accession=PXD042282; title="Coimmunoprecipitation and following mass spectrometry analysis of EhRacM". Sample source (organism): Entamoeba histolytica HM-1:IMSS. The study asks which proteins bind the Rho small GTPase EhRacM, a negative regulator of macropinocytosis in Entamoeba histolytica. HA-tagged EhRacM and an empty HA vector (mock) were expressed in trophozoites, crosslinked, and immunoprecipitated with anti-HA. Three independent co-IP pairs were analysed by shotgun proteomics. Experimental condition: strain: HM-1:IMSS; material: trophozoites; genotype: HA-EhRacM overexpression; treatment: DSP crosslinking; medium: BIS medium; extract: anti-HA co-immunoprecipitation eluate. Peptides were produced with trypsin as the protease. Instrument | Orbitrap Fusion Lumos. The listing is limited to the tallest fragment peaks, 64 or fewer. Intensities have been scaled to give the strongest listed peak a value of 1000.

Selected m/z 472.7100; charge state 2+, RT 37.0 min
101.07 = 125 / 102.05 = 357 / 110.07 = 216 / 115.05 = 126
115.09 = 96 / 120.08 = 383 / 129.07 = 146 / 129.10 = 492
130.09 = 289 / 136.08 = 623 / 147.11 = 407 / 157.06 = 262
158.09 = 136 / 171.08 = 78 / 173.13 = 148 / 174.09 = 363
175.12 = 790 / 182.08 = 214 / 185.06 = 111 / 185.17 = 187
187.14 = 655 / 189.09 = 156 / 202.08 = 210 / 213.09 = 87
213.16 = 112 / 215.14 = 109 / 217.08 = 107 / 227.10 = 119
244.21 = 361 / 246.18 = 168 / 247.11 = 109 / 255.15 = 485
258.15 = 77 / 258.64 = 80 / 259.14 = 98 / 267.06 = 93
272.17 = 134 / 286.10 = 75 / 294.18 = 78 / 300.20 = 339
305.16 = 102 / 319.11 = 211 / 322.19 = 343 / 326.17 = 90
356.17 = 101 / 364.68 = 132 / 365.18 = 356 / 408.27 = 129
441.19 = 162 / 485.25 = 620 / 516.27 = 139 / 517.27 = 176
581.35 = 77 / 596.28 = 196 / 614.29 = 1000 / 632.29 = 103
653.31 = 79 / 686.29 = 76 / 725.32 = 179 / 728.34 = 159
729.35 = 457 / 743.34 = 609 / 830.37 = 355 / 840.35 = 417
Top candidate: NSEEYFR
ID confidence: confident
PTMs: none | Molecular formula: C41H57N11O15 | Monoisotopic mass: 943.4036 Da | Share of listed intensity explained: 41% | Bonds covered: 6 of 6 | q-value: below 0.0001 | Neutral mass: 943.405 Da | Order not shown by the fragments: none
Fragment ions: 175.12: y1+ | 322.19: y2+ | 485.25: y3+ | 614.29: y4+ | 743.34: y5+ | 830.37: y6+ | 202.08: b2+ | 158.09: y1-NH3+ | 305.16: y2-NH3+ | 596.28: y4-H2O+ | 725.32: y5-H2O+ | 185.06: b2-NH3+ | 174.09: a2+ | 102.05: imm. E | 120.08: imm. F | 136.08: imm. Y